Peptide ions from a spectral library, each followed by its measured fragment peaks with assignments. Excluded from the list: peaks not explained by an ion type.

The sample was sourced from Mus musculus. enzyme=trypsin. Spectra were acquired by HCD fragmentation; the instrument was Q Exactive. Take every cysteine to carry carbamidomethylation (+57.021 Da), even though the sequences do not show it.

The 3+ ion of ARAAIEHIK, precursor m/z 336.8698
84.045|90[immonium E-H2O]  84.082|220[immonium K-NH3]
86.097|1000[immonium L/I]  102.056|241[immonium E]
110.072|323[immonium H]  115.087|18[int AA-CO]
129.103|143[y1-H2O]  130.087|124[y1-NH3]
143.082|20[int AA]  147.113|188[y1]
185.614|20[b4++]  199.132|117[y3++]
211.120|61[b2-NH3]  223.156|143[int HI-CO]
228.143|21[b2]  242.187|22[y2-H2O]
249.099|188[int EH-H2O]  251.151|180[int HI]
254.648|59[y4-H2O++]  260.197|143[y2]
263.653|26[y4++]  267.109|180[int EH]
271.189|49[a3]  299.184|155[b3]
320.198|27[y5++]  330.868|26[p-H2O+++]
331.202|30[p-H2O+++ isotope]  342.226|176[a4]
362.182|65[int IEH-H2O]  370.220|849[b4]
375.207|108[b7++]  380.193|166[int IEH]
397.257|164[y3]  455.309|101[a5]
483.305|230[b5]  508.289|136[y4-H2O]
526.300|190[y4]  584.352|24[a6]
612.347|171[b6]  639.383|35[y5]
749.410|22[b7]
How sure: 99%

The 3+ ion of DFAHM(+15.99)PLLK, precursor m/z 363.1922
84.082|304[immonium K-NH3]  86.097|500[immonium L/I]
88.040|253[a1]  110.072|226[immonium H]
120.081|673[immonium F]  129.103|385[y1-H2O]
130.087|285[y1-NH3]  147.113|400[y1]
181.109|101[int AH-CO]  183.150|22[int PL-CO]
209.104|370[int AH]  211.145|86[int PL]
235.108|1000[a2]  242.187|38[y2-H2O]
245.095|54[b2-H2O]  260.197|198[y2]
263.103|70[b2]  285.102|44[int HM(+15.99)]
324.229|24[int PLL]  345.719|243[y6-CH4SO++]
356.138|136[int AHM(+15.99)]  358.180|42[int M(+15.99)PL]
377.718|199[y6++]  381.238|338[y7-CH4SO++]
413.237|310[y7++]  454.769|46[y8-CH4SO++]
470.334|193[y4]  486.771|23[y8++]
553.371|151[y5-CH4SO]  617.369|123[y5]
How sure: 99%